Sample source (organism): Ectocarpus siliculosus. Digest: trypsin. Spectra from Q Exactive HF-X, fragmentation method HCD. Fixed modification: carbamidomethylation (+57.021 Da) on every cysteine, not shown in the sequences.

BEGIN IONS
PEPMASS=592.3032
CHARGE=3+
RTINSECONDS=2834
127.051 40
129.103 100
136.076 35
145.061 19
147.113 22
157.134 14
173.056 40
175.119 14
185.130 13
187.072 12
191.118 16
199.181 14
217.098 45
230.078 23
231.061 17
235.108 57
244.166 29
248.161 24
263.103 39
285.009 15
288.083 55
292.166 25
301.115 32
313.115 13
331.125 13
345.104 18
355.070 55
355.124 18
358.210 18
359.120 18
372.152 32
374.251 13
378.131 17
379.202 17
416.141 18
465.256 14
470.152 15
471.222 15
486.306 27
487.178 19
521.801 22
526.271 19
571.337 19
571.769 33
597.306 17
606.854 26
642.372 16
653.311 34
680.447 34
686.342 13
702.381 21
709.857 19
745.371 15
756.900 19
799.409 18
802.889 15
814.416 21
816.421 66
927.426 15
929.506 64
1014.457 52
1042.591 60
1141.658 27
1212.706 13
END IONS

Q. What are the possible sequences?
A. FDDNAAVIINTDKNPK (prob. 99%)

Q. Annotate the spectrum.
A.
m/z 147.113: y1
m/z 244.166: y2
m/z 358.210: y3
m/z 486.306: y4
m/z 702.381: y6
m/z 816.421: y7
m/z 929.506: y8
m/z 465.256: y8²⁺
m/z 1042.591: y9
m/z 521.801: y9²⁺
m/z 1141.658: y10
m/z 571.337: y10²⁺
m/z 1212.706: y11
m/z 606.854: y11²⁺
m/z 642.372: y12²⁺
m/z 756.900: y14²⁺
m/z 814.416: y15²⁺
m/z 263.103: b2
m/z 378.131: b3
m/z 129.103: y1-H2O
m/z 292.166: y5-H2O²⁺
m/z 799.409: y7-NH3
m/z 235.108: a2
m/z 301.115: internal-DNA
m/z 313.115: internal-NTD-H2O
m/z 331.125: internal-NTD
m/z 345.104: internal-DDN
m/z 372.152: internal-DNAA
m/z 416.141: internal-DDNA
Likely co-fragmented peptide: GDDALYKSSDQAFMTK, charge 3, m/z 592.94; its peaks: b2 173.056, y2 248.161, b3 288.083, b4 359.120, y3 379.202, y4 526.271, y5 597.306, y8 927.426, y9 1014.457